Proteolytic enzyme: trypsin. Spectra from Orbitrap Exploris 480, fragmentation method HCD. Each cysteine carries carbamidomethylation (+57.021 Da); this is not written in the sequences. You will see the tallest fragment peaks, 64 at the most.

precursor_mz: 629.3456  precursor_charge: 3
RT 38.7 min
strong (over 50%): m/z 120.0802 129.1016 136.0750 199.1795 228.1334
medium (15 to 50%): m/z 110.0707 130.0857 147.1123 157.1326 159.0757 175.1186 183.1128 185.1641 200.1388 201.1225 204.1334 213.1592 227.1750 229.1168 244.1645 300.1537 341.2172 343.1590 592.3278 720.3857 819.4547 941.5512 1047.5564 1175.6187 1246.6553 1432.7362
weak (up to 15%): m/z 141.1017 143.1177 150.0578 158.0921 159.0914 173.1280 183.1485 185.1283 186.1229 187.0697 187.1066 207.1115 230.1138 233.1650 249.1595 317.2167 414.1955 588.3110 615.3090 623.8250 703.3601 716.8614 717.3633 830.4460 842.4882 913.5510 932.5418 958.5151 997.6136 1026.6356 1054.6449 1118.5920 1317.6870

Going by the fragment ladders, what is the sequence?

The precursor m/z of 629.3456 at charge 3+ translates to a neutral mass of 1885.015 Da.

y series | from C-terminus | start H2O + H+ (19.018):
y1 147.1123: +128.0945 = K
y? 592.3278: +445.2155 = a gap, left open
y? 720.3857: +128.0579 = Q
y? 819.4547: +99.0690 = V
y? 932.5418: +113.0871 = L/I
y? 1047.5564: +115.0146 = D
y? 1118.5920: +71.0356 = A
y? 1175.6187: +57.0267 = G
y? 1246.6553: +71.0366 = A
y? 1317.6870: +71.0317 = A
MH+ minus the last y ion: 568.34 = a gap, left open

b ions read from the N-terminal end; the starting point is a proton (1.007):
b2 227.1750: +226.1677 = maybe L/I + L/I
b3 341.2172: +114.0422 = N

Between the cleavages of b 341.2172 and y 1317.6870, by the precursor mass: 228.13 = a gap, perhaps D + L/I, or E + V

Reading, N- to C-terminus: {226.1677}N{228.13}AAGADLVQ{445.2155}K (unresolved stretches are given as masses). Each L may be isoleucine.

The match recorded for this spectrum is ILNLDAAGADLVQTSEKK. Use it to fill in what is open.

- IL: calculated 226.168, observed 226.1677
- LD: calculated 228.111, observed 228.13
- TSEK: calculated 445.217, observed 445.2155
Calculated mass 1885.016 Da; observed 1885.015 Da.

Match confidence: 99%
Peak identities:
129.1016 y1-H2O
130.0857 y1-NH3
147.1123 y1
199.1795 a2
227.1750 b2
300.1537 internal LDA
341.2172 b3
343.1590 internal NLD
414.1955 internal NLDA
588.3110 y11²⁺
592.3278 y5
623.8250 y12²⁺
703.3601 y6-NH3
716.8614 y14²⁺
717.3633 y14²⁺+i
720.3857 y6
819.4547 y7
830.4460 y16²⁺
932.5418 y8
1047.5564 y9
1118.5920 y10
1175.6187 y11
1246.6553 y12
1317.6870 y13
1432.7362 y14